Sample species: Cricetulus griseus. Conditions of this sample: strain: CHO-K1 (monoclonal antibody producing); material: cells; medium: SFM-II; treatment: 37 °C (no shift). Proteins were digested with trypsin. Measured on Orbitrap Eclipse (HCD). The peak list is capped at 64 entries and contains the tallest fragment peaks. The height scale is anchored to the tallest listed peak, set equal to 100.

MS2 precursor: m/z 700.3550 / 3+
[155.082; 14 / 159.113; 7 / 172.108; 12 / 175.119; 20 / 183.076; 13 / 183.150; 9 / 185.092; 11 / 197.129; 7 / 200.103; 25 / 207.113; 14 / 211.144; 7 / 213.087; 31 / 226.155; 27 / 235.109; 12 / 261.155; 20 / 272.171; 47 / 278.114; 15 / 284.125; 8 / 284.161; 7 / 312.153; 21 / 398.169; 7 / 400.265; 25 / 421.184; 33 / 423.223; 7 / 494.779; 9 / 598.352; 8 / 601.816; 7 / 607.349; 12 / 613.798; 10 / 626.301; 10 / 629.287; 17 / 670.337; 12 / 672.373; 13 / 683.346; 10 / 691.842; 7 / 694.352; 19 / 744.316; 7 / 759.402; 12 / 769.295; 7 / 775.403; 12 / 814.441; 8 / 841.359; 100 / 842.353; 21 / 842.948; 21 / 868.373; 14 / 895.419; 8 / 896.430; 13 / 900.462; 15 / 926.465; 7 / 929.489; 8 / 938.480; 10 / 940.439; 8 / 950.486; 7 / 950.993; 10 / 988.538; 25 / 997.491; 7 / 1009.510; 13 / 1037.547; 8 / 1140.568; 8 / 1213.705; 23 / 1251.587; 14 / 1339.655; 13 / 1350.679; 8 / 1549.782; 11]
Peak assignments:
y2+: 261.155
y9+: 988.538
y9++: 494.779
y11+: 1213.705
y11++: 607.349
y18++: 950.486
b2+: 200.103
y11-H2O++: 598.352
b2-NH3+: 183.076
b3-NH3+: 284.125
b4-H2O+: 398.169
b8-H2O+: 769.295
b9-H2O+: 868.373
a2+: 172.108
precursor-H2O+++: 694.352
y18++ 13C: 950.993
What it could be:
1) QATDGPCNVPKPGVFDLVNK	0.60
Precursor neutral mass: 2098.043 Da